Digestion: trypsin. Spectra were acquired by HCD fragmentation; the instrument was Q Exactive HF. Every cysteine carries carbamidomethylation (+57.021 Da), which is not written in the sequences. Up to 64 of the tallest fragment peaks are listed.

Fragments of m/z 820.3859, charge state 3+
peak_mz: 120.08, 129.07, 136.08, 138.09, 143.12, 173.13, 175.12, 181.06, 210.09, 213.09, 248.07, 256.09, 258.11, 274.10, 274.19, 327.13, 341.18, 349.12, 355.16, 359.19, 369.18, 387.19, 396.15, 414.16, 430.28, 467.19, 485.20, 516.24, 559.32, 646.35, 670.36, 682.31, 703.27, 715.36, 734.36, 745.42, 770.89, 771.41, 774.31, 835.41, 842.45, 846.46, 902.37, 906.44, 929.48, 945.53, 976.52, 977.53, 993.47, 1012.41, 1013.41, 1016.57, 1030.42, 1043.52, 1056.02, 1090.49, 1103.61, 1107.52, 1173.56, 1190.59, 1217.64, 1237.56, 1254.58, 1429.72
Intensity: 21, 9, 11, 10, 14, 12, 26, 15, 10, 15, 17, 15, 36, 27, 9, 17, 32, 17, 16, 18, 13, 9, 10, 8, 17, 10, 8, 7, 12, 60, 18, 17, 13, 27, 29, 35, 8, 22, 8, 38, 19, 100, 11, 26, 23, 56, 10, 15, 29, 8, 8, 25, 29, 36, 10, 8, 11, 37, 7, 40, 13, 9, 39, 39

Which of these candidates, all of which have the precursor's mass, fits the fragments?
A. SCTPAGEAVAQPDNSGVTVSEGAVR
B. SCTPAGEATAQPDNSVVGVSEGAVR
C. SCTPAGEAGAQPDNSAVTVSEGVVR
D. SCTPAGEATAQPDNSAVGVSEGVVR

The answer is C. The number of matched b and y ions is 8 for A, 8 for B, 20 for C and 11 for D.

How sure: very high, 99%
Explained peaks:
| m/z | ion |
|---|---|
| 129.07 | int. AG |
| 175.12 | y1 |
| 213.09 | int. PD |
| 248.07 | b2 |
| 256.09 | int. SEG-H2O |
| 258.11 | int. AGE |
| 274.10 | int. SEG |
| 274.19 | y2 |
| 327.13 | int. PDN |
| 349.12 | b3 |
| 355.16 | int. PAGE |
| 359.19 | int. SAVT |
| 414.16 | int. PDNS |
| 430.28 | y4 |
| 485.20 | int. PDNSA |
| 559.32 | y5 |
| 646.35 | y6 |
| 703.27 | b7 |
| 715.36 | y14(2+) |
| 745.42 | y7 |
| 774.31 | b8 |
| 846.46 | y8 |
| 902.37 | b10 |
| 945.53 | y9 |
| 1012.41 | b11-H2O |
| 1013.41 | b11-H2O iso1 |
| 1016.57 | y10 |
| 1030.42 | b11 |
| 1056.02 | y22(2+) |
| 1103.61 | y11 |
| 1217.64 | y12 |
| 1429.72 | y14 |